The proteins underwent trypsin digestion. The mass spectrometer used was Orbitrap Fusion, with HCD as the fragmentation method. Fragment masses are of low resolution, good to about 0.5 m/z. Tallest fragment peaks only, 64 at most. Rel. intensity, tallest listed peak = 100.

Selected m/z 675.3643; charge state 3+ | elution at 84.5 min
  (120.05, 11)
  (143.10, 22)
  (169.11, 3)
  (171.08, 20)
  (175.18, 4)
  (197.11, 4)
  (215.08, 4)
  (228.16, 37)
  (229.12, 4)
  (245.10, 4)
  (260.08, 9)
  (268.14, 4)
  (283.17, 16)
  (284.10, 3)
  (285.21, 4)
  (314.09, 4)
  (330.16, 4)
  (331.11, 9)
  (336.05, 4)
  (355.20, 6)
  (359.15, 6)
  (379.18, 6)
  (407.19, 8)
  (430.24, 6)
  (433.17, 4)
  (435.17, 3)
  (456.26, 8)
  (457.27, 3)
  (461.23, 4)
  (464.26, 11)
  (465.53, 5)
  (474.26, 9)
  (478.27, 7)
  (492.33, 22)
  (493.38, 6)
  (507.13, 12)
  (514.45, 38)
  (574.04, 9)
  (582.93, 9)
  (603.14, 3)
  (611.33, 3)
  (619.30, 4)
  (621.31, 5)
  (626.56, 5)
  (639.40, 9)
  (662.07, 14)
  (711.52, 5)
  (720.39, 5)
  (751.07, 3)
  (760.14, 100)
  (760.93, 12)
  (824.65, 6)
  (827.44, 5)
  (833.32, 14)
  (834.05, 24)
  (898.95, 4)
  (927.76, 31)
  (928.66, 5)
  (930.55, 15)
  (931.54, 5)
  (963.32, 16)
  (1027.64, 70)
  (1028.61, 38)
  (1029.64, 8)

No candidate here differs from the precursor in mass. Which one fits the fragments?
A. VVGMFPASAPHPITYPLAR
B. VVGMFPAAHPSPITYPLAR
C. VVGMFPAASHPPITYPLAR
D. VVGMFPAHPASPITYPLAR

C, VVGMFPAASHPPITYPLAR. Count the b and y ions that match: 12 for A, 12 for B, 15 for C and 11 for D.

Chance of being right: 99%
Fragment ions: 120.05: imm. F; 171.08: a2; 175.18: y1; 228.16: a3 or y2-H2O; 359.15: y3; 456.26: y4; 457.27: y4 isotope; 514.45: y9 2+; 574.04: y10-H2O 2+; 582.93: y10 2+; 619.30: y5; 626.56: y11 2+; 662.07: y12 2+; 720.39: y6; 833.32: y7 or b16 2+; 930.55: y8; 931.54: y8 isotope; 963.32: y18 2+; 1027.64: y9; 1028.61: y9 isotope